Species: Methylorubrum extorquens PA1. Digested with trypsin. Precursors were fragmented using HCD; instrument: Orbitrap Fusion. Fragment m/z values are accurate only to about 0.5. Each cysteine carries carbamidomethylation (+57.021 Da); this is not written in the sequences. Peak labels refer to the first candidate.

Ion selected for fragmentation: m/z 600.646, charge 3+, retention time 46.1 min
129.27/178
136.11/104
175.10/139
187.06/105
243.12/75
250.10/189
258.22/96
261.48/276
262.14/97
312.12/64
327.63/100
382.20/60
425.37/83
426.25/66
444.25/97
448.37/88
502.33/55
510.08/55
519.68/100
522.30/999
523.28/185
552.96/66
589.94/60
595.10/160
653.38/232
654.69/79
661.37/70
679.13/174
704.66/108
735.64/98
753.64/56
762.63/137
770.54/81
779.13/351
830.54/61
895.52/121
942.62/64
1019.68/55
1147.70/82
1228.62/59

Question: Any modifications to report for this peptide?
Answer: Negative.

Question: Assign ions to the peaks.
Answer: 175.10 (y1) | 262.14 (y4^2) | 312.12 (y2) | 425.37 (y3) | 444.25 (b5) | 448.37 (y8^2) | 519.68 (y14^3) | 522.30 (y4) | 523.28 (y4 isotope) | 552.96 (y15^3) | 653.38 (y5) | 679.13 (y12^2) | 735.64 (y13^2) | 779.13 (y14^2) | 895.52 (y8) | 1019.68 (b11) | 1147.70 (b12) | 1228.62 (y11)

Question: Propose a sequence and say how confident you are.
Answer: SGVSIKGFEGGQMPLHR
Confidence: 0.99

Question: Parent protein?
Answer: Large ribosomal subunit protein uL15 (rplO, A9W4S1), residues 42 to 58.